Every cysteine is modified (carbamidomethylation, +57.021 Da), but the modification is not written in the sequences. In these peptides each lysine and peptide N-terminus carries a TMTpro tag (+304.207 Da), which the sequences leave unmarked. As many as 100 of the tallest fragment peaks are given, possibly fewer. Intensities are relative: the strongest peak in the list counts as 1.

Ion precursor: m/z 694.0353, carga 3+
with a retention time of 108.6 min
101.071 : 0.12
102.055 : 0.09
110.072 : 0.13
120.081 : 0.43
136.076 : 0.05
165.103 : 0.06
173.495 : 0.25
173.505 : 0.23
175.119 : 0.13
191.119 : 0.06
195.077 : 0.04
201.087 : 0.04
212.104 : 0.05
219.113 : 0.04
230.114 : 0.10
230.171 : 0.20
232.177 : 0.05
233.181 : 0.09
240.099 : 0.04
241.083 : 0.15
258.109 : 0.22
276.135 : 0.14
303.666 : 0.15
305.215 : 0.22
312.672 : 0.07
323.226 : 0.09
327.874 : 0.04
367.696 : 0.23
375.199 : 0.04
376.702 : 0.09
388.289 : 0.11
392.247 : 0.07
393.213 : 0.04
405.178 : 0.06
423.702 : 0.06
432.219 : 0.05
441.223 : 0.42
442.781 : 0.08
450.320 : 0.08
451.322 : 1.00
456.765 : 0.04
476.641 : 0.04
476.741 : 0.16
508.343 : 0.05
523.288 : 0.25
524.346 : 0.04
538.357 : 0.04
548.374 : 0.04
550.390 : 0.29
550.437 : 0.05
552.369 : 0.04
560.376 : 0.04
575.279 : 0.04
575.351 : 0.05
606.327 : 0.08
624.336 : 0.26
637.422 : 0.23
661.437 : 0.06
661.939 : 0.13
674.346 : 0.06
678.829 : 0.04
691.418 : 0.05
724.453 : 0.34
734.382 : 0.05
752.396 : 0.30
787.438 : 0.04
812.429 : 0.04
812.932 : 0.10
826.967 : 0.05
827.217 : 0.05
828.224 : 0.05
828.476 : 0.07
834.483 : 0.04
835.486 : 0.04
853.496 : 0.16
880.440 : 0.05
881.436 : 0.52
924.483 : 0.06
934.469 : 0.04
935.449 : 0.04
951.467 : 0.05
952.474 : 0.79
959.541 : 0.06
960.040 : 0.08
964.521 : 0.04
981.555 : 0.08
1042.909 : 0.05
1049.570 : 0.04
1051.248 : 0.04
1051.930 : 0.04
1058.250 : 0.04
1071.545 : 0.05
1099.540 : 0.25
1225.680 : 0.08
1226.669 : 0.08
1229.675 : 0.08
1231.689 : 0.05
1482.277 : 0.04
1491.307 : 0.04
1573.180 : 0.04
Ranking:
- SMTQEAFQESSVK | 99%
Molecular formula: C77[13C]14H148N18[15N]4O30S
Monoisotopic mass: 2079.0804 Da
Matched intensity: 56%
Bonds covered: 12 of 12
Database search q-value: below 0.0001
Organism: Mus musculus
Order taken from the database: none
Peak assignments:
451.322	y1
952.474	b6
881.436	b5
120.081	Imm-F
724.453	y4
752.396	b4
550.390	y2
624.336	b3
1099.540	b7
523.288	b2
637.422	y3
305.215	intact tag
258.109	internal-QE
853.496	y5
276.135	internal-FQ
101.071	Imm-Q
230.114	internal-TQ
102.055	Imm-E
981.555	y6
606.327	b3-H2O
392.247	b1
924.483	a6
405.178	internal-FQE
191.119	internal-AF-CO
212.104	internal-TQ-H2O
1071.545	a7
734.382	b4-H2O
835.486	y5-H2O
219.113	internal-AF
201.087	internal-EA
934.469	b6-H2O
964.521	y6-NH3
240.099	internal-QE-H2O
935.449	b6-NH3

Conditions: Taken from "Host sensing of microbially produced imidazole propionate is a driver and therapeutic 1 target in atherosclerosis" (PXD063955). Derived from Mus musculus. Protein digestion was performed with trypsin. Fragmentation: HCD; instrument: Orbitrap Fusion.